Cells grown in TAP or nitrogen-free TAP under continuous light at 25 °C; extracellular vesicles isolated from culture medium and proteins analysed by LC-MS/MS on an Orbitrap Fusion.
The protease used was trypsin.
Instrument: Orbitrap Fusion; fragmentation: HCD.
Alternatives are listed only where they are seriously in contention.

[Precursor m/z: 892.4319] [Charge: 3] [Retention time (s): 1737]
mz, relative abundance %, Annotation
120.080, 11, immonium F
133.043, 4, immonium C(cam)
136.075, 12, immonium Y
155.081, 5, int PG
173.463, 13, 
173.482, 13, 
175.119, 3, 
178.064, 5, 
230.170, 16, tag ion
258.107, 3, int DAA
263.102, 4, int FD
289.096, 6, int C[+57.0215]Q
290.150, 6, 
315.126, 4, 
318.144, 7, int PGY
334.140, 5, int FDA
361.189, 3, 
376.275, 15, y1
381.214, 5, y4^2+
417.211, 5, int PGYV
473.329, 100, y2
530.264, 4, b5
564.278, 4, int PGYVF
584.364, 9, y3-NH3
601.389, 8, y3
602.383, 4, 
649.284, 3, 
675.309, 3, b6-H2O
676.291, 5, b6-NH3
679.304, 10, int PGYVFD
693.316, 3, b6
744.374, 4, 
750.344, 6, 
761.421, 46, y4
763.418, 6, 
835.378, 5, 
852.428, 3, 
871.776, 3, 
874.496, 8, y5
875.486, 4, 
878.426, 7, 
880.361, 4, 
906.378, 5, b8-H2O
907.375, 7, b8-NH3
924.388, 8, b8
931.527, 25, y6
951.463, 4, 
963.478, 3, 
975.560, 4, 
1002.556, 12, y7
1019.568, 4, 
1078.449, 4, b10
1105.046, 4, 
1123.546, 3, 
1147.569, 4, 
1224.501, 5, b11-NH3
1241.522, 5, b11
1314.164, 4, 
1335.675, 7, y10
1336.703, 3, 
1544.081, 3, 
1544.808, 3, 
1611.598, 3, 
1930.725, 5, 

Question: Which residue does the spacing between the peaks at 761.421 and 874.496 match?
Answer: The peaks are 113.075 apart, matching leucine or isoleucine (L/I) with residue mass 113.084.

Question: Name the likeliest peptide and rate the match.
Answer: TSLNNYC[+57.0215]APGYVFDAAGIC[+57.0215]QPK[+229.1629]
Chance of being right: 99%

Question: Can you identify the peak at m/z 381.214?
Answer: The peak at m/z 381.214 is assigned to y4^2+, which represents the last 4 residues (CQPK), charge 2+.

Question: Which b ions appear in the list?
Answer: b5, b6, b8, b10 and b11.

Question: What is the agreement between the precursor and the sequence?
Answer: Theory gives m/z 892.4314; the error is then +0.6 ppm.